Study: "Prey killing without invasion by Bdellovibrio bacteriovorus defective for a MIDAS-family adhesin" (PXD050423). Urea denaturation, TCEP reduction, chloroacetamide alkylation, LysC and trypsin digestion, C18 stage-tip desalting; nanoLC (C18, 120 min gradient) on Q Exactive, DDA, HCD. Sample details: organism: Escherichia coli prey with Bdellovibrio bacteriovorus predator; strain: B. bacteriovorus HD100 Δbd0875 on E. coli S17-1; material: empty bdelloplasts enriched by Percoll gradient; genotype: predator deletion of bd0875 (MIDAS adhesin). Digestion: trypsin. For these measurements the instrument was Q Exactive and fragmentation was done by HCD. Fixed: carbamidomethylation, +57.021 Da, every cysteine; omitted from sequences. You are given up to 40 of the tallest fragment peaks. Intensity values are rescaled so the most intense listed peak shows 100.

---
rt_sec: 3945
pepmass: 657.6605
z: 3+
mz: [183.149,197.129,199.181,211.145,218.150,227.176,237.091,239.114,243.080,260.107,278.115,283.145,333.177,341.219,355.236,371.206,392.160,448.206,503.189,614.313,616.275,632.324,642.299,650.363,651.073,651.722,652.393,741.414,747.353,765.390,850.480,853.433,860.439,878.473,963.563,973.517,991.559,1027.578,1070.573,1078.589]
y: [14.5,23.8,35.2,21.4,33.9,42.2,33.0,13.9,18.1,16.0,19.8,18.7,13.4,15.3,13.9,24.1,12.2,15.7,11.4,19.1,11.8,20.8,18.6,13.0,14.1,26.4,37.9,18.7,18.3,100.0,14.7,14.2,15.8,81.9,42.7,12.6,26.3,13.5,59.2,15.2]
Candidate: MQGGYNIHPLIDALDDAK (99%)
Modified residues: none
Share of listed intensity explained: 28%
Bonds covered: 9 of 17
Measured neutral mass: 1969.960 Da
Residues whose order the peaks leave open: M1-Q2, G3-H8, A13-L14, A17-K18
Ion assignments: 218.150 [y2], 243.080 [b2-17], 260.107 [b2], 278.115 [internal GGY], 333.177 [y3], 392.160 [internal GGYN], 448.206 [y4], 614.313 [y6-18], 632.324 [y6], 747.353 [y7], 860.439 [y8], 973.517 [y9], 1070.573 [y10]